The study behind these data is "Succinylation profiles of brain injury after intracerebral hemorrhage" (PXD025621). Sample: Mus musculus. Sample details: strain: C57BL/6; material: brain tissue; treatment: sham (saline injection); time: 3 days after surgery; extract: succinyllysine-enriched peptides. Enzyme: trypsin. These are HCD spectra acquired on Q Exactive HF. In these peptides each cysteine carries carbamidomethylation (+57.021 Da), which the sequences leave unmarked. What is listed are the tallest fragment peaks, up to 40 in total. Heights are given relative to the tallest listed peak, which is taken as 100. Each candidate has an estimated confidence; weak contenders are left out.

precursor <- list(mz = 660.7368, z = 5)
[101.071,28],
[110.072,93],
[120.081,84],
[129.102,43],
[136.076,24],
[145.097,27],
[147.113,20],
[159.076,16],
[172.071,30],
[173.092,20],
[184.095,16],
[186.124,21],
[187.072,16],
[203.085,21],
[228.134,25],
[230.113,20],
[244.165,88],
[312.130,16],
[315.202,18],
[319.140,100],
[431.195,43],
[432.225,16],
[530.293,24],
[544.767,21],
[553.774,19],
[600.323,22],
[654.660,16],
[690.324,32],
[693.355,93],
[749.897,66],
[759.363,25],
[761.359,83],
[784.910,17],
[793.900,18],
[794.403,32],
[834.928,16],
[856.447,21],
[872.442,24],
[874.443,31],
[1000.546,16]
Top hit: NGFIQSLKDDPSQSANVLGEAQKLNDSQAPK
Estimated confidence: 0.90
Alternative assignments: nothing close
Modified residues: none | Formula: C140H227N41O51 | Intensity explained: 57% | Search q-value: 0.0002 | Source protein: Immunoglobulin G-binding protein A (spa, P38507) | Position in protein: 62-92 | Measured neutral mass: 3298.648 Da | Stretches of unproven order: N1-G2, Q5-A15, N16-V17, G19-E20, A21-Q22, N25-D26, S27-Q28
Labelled peaks: {"147.113": "y1", "244.165": "y2", "315.202": "y3", "530.293": "y5", "759.363": "y7", "872.442": "y8", "1000.546": "y9", "600.323": "y11^2", "693.355": "y13^2", "749.897": "y14^2", "856.447": "y16^2", "172.071": "b2", "319.140": "b3", "432.225": "b4", "129.102": "y1-18", "159.076": "int(SA)", "187.072": "int(GE)", "228.134": "int(LN)", "101.071": "imm. Q", "120.081": "imm. F"}